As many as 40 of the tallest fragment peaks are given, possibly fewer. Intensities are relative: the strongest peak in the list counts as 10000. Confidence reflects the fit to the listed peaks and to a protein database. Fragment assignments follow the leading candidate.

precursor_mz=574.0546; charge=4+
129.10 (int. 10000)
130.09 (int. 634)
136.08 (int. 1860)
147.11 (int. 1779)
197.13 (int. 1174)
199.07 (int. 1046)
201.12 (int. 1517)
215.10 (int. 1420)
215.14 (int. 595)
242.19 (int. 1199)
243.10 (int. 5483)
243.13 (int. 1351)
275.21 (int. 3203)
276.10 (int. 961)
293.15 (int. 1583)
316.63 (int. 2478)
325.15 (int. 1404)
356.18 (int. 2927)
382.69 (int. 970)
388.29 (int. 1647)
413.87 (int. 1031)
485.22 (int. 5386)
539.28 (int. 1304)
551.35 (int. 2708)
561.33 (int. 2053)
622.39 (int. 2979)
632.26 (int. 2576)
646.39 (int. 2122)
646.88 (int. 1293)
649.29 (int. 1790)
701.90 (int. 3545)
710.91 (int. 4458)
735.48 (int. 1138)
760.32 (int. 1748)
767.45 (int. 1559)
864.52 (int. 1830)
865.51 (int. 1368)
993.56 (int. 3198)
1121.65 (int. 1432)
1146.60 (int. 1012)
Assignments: 147.11 y1 +K; 275.21 y2 +K; 388.29 y3 +L; 551.35 y4 +Y; 622.39 y5 +A; 735.48 y6 +L; 864.52 y7 +E; 993.56 y8 +E; 1121.65 y9 +K; 561.33 y9 2+; 646.39 y11 2+ +GL; 710.91 y12 2+ +E; 767.45 y13 2+ +I; 243.10 b2 +[Delta:H(2)C(2)]-TD; 356.18 b3 +L; 485.22 b4 +E; 632.26 b5 +M[Oxidation]; 760.32 b6 +Q; 129.10 y1-H2O; 130.09 y1-NH3; 701.90 y12-H2O 2+; 215.10 a2; 215.14 int. LE-CO; 242.19 int. LK; 243.13 int. LE; 276.10 int. M[Oxidation]Q; 136.08 imm(Y)
Likeliest peptide: [Delta:H(2)C(2)]-TDLEM[Oxidation]QIEGLKEELAYLKK
Confidence in the match: 0.90
Modified residues: an acetaldehyde adduct on the N-terminus and oxidation on M5; Monoisotopic mass: 2292.1923 Da; Error: -1.3 ppm; Explained intensity: 80%; Protein match: Keratin, type I cytoskeletal 19 (KRT19, P08727); Species: Homo sapiens; Measured neutral mass: 2292.189 Da

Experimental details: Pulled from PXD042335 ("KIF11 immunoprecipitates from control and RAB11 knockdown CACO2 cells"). The sample material stems from Homo sapiens. Sample conditions: strain: Caco2; material: cell lysate immunoprecipitate; genotype: RAB11 knockdown; treatment: anti-KIF11 immunoprecipitation. Peptides were produced with trypsin as the protease. Run on Q Exactive HF, fragmented with HCD.